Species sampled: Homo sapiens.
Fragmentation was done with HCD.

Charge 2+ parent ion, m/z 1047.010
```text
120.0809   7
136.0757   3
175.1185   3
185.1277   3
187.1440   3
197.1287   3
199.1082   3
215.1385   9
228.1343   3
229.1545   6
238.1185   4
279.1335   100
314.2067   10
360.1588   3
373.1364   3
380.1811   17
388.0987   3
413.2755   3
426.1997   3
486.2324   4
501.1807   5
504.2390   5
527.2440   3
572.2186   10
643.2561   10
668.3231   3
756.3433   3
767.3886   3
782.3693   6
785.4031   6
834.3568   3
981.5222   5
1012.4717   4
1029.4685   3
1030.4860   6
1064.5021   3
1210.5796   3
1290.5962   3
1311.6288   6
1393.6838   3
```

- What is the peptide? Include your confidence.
  * TLVVQDEPVGGDTPASFTPY [99%]

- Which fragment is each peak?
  {"279.1335": "y2", "380.1811": "y3", "314.2067": "b3", "215.1385": "b2", "120.0809": "F immonium", "1311.6288": "b13", "782.3693": "y7", "785.4031": "b7", "981.5222": "b9", "767.3886": "b7-H2O", "413.2755": "b4", "199.1082": "internal-TP", "527.2440": "y4", "136.0757": "Y immonium", "187.1440": "a2", "197.1287": "b2-H2O", "228.1343": "internal-VQ", "373.1364": "internal-QDE", "1290.5962": "y13-H2O", "426.1997": "internal-PVGGD"}

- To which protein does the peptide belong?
  Lysine-specific demethylase 3B (KDM3B, Q7LBC6), residues 366 to 385.

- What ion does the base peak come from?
  Identity of m/z 279.1335: y2 - the last 2 residues (PY), charge 1+.

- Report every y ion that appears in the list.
  y2, y3, y4 and y7.

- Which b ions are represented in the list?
  b2, b3, b4, b7, b9 and b13.